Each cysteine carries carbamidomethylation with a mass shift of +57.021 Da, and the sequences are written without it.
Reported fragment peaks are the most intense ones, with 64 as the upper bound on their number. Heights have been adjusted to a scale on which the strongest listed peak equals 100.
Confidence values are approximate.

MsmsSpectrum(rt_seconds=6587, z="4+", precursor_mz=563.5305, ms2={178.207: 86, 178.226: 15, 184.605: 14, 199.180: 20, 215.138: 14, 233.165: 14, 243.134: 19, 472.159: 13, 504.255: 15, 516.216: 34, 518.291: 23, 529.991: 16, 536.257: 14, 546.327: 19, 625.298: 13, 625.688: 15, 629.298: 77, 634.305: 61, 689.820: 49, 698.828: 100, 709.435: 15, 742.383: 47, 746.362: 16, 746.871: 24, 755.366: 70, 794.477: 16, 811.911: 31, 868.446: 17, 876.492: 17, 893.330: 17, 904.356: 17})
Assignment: MGPTELLIEM(+15.99)EDW(+15.99)KGDKVK, low, 40%
Measured neutral mass: 2250.093 Da
Identified fragments:
ion	m/z
internal EL-CO	215.138
internal EL	243.134
b5+	516.216
y5+	546.327
y10-H2O++	625.298
b6+	629.298
y10++	634.305
y11-H2O++	689.820
y11++	698.828
b7+	742.383
y12-H2O++	746.362
y12++	755.366
y13++	811.911
y14++	868.446
y7+	876.492

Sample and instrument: Biological source: Macaca mulatta. Recorded for this sample: material: depleted plasma; health: cortical injury of primary motor cortex; time: 14 days after injury (before second infusion). Digestion: trypsin. MS2 spectra: HCD, acquired on Orbitrap Fusion Lumos.